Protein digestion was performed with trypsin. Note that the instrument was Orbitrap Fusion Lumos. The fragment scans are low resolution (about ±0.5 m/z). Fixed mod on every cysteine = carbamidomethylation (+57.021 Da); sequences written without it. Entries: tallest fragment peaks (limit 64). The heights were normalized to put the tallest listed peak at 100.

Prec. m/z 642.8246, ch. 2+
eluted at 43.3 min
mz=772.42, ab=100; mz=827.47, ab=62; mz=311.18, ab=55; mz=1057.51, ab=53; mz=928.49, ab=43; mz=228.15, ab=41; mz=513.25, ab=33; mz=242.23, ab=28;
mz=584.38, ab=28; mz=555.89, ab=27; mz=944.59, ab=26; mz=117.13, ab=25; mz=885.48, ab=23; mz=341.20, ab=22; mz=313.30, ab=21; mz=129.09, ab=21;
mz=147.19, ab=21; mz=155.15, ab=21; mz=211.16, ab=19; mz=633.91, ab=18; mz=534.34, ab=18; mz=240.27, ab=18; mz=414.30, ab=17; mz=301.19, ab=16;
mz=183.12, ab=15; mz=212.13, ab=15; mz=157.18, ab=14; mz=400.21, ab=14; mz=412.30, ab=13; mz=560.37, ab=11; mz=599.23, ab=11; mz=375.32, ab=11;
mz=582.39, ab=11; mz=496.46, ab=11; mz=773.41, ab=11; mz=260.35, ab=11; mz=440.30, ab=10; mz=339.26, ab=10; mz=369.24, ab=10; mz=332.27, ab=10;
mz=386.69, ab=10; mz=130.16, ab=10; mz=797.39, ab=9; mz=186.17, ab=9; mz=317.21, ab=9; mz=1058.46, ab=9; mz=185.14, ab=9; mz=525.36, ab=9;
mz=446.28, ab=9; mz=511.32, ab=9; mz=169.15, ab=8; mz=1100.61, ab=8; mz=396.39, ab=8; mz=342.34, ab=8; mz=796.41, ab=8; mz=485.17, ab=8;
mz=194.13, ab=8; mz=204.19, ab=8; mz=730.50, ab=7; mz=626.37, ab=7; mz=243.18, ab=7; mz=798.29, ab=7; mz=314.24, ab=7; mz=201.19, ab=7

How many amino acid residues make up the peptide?
The peptide is 12 residues long.

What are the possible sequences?
1. VQGDIPDNADLK [high, 99%]

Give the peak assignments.
147.19,y1
260.35,y2
375.32,y3
446.28,y4
560.37,y5
772.42,y7
386.69,y7++
885.48,y8
1057.51,y10
228.15,b2
400.21,b4
513.25,b5
129.09,y1-H2O
242.23,y2-H2O
211.16,b2-NH3
485.17,a5
633.91,precursor-H2O++
773.41,y7 iso1
1058.46,y10 iso1

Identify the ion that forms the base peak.
m/z 772.42 is labelled y7, which refers to the last 7 residues (PDNADLK), charge 1+.

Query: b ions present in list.
b2, b4 and b5.

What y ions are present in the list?
y1, y2, y3, y4, y5, y7, y8 and y10.

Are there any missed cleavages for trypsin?
None were missed.